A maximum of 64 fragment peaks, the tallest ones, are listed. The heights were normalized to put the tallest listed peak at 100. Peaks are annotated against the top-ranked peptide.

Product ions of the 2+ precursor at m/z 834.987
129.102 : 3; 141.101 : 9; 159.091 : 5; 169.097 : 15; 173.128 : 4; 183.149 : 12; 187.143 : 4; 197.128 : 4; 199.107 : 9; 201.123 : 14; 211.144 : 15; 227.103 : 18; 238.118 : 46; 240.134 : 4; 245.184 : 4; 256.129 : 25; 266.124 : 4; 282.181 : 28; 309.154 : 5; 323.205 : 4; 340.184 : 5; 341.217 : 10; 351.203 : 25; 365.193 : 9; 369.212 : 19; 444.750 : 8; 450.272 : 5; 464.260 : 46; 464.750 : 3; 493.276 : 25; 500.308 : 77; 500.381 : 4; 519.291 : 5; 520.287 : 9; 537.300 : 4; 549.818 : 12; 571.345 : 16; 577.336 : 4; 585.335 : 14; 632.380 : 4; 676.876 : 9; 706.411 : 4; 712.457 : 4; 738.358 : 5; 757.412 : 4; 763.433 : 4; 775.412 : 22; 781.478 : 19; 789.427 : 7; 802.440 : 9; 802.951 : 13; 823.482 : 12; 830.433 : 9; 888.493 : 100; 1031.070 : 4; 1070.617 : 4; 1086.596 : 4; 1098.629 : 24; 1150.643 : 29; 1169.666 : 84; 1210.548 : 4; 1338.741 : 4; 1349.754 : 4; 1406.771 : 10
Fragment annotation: 245.184: y2 | 500.308: y5 | 571.345: y6 | 781.478: y8 | 266.124: b2 | 365.193: b3 | 464.260: b4 | 775.412: b7 | 888.493: b8 | 444.750: b8^2 | 493.276: b9^2 | 1098.629: b10 | 549.818: b10^2 | 1169.666: b11 | 585.335: b11^2 | 1406.771: b14-18 | 141.101: internal-AP-28 | 169.097: internal-AP | 173.128: internal-SI-28 | 183.149: internal-LP-28 | 197.128: internal-VP | 201.123: internal-SI | 211.144: internal-LP | 238.118: internal-PAS-18 | 240.134: internal-APA | 256.129: internal-PAS | 282.181: internal-PIA | 369.212: internal-PASI | 450.272: internal-PIAPA | 537.300: internal-PIAPAS
Best candidate: HQVVPDVLPIAPASIL (secure, 99%)
Mods: none
Monoisotopic mass: 1667.9610 Da
Termini: one end was not made by the enzyme
Order not shown by the fragments: H1-Q2, P5-V7, P12-S14

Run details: Derived from Nezara viridula. Conditions of this sample: material: salivary glands; sex and stage: mature female; extract: soluble protein extract, trypsin digest. Proteolysis: trypsin. Data acquired on Q Exactive Plus.